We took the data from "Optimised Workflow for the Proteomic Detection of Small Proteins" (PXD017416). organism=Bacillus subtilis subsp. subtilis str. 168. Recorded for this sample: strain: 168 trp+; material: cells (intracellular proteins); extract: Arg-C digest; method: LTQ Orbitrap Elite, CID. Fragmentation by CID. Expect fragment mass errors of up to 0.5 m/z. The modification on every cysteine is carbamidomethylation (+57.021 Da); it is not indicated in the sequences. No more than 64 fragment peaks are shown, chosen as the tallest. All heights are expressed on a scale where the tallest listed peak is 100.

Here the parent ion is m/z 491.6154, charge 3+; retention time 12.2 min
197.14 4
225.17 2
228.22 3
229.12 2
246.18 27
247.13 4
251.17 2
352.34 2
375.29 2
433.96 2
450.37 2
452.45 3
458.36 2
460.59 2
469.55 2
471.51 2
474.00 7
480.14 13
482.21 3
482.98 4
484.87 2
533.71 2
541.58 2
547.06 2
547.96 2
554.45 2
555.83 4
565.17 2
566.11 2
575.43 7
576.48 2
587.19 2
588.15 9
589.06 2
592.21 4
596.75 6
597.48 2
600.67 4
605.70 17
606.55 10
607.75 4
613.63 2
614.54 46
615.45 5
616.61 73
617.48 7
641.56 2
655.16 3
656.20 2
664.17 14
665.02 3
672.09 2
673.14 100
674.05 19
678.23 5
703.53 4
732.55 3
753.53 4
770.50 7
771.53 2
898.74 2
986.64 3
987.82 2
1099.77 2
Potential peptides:
#1 KLGPASSEKTVEVK, 99%
Mods: none | Molecular formula: C64H113N17O22 | Calculated monoisotopic mass: 1471.8246 Da | Bond coverage: 8 of 13 | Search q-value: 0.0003 | Protein match: Uncharacterized lipoprotein YcdA (ycdA, O34538) | Location: 313-326 | Protein's organism: Bacillus subtilis | Measured neutral mass: 1471.824 Da | Stretches of unproven order: P4-S6, T10-E12, V13-K14
Fragment matches: y2-H2O+ 228.22, y2+ 246.18, y6++ 352.34, b6+ 554.45, y5+ 575.43, y5+ M+1 576.48, y11++ 588.15, b12-H2O++ 605.70, b12++ 614.54, y12++ 616.61, b7+ 641.56, b13++ or y13-H2O++ 664.17, y13++ 673.14, y6+ 703.53, b8+ 770.50, b8+ M+1 771.53